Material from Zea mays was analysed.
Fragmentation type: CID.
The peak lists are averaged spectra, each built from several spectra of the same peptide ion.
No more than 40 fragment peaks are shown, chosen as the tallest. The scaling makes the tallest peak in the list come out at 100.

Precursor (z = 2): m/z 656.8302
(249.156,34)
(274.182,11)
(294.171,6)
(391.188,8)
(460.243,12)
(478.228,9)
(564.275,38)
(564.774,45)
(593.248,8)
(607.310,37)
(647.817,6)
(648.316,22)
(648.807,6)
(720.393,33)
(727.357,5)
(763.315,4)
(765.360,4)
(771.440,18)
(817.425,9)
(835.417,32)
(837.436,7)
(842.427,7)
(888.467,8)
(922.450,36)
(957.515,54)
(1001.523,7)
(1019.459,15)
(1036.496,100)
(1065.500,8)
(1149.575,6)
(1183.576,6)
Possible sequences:
* YINSDLFADVR 99%
Calculated mass: 1311.6459 Da
Intensity explained: 61%
Bond coverage: 8 of 10
Order not fixed by the main ion series: A8-D9, V10-R11
Fragment assignments: y2 = 274.182, y4 = 460.243, y5 = 607.310, y6 = 720.393, y7 = 835.417, y8 = 922.450, y9 = 1036.496, y10 = 1149.575, b3 = 391.188, b4 = 478.228, b5 = 593.248, y9-NH3 = 1019.459, a2 = 249.156, p-H2O++ = 647.817, p-NH3++ = 648.316